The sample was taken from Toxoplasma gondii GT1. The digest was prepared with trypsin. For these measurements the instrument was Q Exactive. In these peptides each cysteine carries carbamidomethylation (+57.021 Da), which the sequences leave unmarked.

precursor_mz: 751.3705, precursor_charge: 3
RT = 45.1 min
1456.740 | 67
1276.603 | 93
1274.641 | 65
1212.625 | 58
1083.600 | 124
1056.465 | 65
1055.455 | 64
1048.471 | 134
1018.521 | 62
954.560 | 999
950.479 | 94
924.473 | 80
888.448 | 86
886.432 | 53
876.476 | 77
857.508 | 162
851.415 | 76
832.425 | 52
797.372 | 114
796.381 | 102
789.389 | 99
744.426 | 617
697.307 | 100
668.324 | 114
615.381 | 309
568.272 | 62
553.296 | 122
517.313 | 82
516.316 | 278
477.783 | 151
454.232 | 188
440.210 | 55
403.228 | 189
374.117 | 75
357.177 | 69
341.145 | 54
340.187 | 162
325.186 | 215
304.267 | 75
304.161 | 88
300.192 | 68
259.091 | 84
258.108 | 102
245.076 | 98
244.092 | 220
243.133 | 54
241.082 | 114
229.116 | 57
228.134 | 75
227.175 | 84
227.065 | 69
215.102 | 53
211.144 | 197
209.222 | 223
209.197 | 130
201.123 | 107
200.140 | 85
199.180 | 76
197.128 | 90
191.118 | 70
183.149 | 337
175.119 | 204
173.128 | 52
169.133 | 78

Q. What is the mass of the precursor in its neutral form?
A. First m/z − 1.00728, then × 3: 2251.090 Da.

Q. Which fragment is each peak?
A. 175.12 [y1 +R], 304.16 [y2 +E], 403.23 [y3 +V], 516.32 [y4 +I], 615.38 [y5 +V], 744.43 [y6 +E], 857.51 [y7 +I], 954.56 [y8 +P], 477.78 [y8²⁺], 1083.60 [y9 +E], 244.09 [b2 +DQ], 341.15 [b3 +P], 440.21 [b4 +V], 568.27 [b5 +Q], 697.31 [b6 +E], 796.38 [b7 +V], 227.07 [b2-NH3], 169.13 [int. PV-CO], 183.15 [int. PI-CO], 197.13 [int. PV], 200.14 [int. VQ-CO], 201.12 [int. EV-CO], 211.14 [int. PI], 215.10 [int. VD], 228.13 [int. VQ], 229.12 [int. EV], 241.08 [int. EE-H2O], 243.13 [int. IE], 245.08 [int. DE], 258.11 [int. QE], 259.09 [int. EE], 325.19 [int. QPV], 340.19 [int. EPI], 357.18 [int. VQE], 374.12 [int. DEE], 553.30 [int. PVQEV], 668.32 [int. PVQEVD]

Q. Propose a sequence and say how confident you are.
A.
#1 DQPVQEVDEEEPIEVIVER [0.99]

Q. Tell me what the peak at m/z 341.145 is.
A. Ion b3 is the peak at m/z 341.145: the first 3 residues (DQP), charge 1+.

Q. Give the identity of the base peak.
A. Ion: y8. m/z: 954.560. Corresponds to the last 8 residues (PIEVIVER), charge 1+.

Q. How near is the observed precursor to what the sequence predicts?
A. The calculated m/z is 751.3691, so the error is +1.8 ppm.

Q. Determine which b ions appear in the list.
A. b2, b3, b4, b5, b6 and b7.